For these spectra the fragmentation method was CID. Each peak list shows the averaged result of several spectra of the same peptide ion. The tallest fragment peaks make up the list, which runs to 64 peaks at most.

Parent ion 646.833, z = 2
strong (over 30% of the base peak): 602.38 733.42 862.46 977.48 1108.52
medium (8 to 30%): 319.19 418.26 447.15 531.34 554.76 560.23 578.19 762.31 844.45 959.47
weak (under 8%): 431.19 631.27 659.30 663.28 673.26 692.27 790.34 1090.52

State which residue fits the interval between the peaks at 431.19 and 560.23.
Between the peaks lies a gap of 129.04, matching glutamate (E), for which the residue mass is 129.04.

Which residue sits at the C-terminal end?
K, that is, lysine.

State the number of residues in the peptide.
12 residues long.

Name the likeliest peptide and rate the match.
ALMDEMAIVATK
Confidence in the match: near certain, 99%

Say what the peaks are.
319.19 = y3; 418.26 = y4; 431.19 = b4; 447.15 = internal DEMA; 531.34 = y5; 554.76 = y10^2+; 560.23 = b5; 602.38 = y6; 673.26 = b6-H2O; 733.42 = y7; 762.31 = b7; 844.45 = y8-H2O; 862.46 = y8; 959.47 = y9-H2O; 977.48 = y9; 1090.52 = y10-H2O; 1108.52 = y10

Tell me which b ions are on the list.
b4, b5 and b7.

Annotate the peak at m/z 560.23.
The peak at m/z 560.23 comes from b5, that is, the first 5 residues (ALMDE), charge 1+.

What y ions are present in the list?
y3, y4, y5, y6, y7, y8, y9 and y10.